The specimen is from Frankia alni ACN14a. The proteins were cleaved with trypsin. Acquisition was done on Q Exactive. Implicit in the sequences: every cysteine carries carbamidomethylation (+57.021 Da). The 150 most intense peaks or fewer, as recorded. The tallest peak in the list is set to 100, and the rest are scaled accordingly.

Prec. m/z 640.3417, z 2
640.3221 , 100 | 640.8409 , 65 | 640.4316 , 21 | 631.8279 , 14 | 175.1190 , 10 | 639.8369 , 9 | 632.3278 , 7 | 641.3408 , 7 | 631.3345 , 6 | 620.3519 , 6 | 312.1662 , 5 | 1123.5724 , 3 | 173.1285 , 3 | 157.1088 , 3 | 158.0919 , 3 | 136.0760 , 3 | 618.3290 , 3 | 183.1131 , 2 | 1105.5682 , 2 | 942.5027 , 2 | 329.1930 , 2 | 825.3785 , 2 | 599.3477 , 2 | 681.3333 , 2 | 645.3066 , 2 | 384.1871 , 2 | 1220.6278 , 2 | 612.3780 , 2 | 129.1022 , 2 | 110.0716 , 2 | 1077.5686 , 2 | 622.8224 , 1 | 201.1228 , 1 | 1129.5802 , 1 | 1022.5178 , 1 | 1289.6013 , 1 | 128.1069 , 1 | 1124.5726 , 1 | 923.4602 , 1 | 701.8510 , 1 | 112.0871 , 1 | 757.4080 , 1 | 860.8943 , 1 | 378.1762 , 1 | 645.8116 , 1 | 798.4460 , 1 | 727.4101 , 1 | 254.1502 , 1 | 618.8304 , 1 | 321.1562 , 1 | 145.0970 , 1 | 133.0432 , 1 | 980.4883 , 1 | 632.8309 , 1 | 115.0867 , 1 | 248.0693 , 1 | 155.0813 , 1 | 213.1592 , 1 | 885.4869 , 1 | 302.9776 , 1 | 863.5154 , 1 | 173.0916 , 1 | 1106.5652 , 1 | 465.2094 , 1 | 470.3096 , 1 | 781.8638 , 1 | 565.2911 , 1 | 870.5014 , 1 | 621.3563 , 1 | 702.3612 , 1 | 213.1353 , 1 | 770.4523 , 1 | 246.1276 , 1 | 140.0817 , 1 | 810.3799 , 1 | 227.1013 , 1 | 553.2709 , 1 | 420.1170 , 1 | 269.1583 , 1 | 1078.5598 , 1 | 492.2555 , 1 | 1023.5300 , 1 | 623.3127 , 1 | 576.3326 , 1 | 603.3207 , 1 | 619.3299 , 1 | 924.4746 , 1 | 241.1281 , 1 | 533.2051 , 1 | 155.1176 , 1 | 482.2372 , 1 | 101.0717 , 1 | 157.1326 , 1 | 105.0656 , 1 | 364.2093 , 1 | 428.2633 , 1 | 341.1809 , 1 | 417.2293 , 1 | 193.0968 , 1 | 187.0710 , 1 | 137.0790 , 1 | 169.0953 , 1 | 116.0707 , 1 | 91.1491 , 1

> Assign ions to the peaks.
101.0717 is Imm-Q | 112.0871 is Imm-R-NH3 | 136.0760 is Imm-Y | 137.0790 is Imm-Y isotope | 157.1088 is y1-H2O | 158.0919 is y1-NH3 | 173.1285 is internal TV-CO | 175.1190 is y1 | 183.1131 is internal TV-H2O | 201.1228 is internal TV | 213.1592 is internal VL | 241.1281 is b2-NH3 | 321.1562 is y2-NH3 | 364.2093 is b6(2+) | 378.1762 is y3-NH3 | 465.2094 is y4-NH3 | 470.3096 is b4 | 482.2372 is y4 | 553.2709 is y5 | 599.3477 is b5 | 631.3345 is prec-H2O(2+) | 631.8279 is prec-NH3(2+) | 632.3278 is prec-NH3(2+) isotope | 632.8309 is prec-NH3(2+) 2nd isotope | 681.3333 is y6 | 727.4101 is b6 | 770.4523 is a7 | 798.4460 is b7 | 810.3799 is y7 | 885.4869 is b8 | 923.4602 is y8 | 942.5027 is b9 | 1022.5178 is y9 | 1023.5300 is y9 isotope | 1077.5686 is a10 | 1105.5682 is b10 | 1106.5652 is b10 isotope | 1123.5724 is y10 | 1124.5726 is y10 isotope

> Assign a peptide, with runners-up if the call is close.
RTVLEQASGYR
Confidence in the match: confident

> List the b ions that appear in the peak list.
b4, b5, b6, b7, b8, b9 and b10.

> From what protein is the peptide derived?
Large ribosomal subunit protein bL20 (rplT, Q0RFA0), residues 15 to 25.

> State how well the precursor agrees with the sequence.
Theoretical m/z 640.3413; mass error +0.6 ppm.